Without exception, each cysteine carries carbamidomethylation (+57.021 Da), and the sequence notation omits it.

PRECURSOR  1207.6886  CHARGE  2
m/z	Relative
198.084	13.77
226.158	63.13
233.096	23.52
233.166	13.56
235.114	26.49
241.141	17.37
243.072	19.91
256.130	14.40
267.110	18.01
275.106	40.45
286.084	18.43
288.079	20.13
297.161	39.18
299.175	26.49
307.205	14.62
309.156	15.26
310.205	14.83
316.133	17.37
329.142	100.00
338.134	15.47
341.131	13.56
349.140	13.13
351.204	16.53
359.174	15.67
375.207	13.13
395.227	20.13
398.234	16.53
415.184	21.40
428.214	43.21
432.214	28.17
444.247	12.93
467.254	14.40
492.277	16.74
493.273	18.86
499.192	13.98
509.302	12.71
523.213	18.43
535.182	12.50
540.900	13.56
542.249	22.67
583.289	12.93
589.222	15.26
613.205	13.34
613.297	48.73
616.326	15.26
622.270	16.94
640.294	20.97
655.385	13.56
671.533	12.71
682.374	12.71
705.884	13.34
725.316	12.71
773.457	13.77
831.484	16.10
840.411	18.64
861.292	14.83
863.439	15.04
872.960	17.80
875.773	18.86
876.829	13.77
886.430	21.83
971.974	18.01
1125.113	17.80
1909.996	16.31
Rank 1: [+42.0106]-ASQVNALLLPVIESTPLHQITK (confidence 0.60)
Peaks accounted for:
ion	m/z
b3	329.142
b4	428.214
b5	542.249
b6	613.297

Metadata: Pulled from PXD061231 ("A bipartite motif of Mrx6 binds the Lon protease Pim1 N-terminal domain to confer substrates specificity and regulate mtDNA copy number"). Organism of origin: Saccharomyces cerevisiae. Experimental condition: material: mitochondria. The protein sample was treated with trypsin for digestion. Analysis was carried out on impact II. Processing: isotope clusters collapsed and converted to charge 1; other peaks left as measured.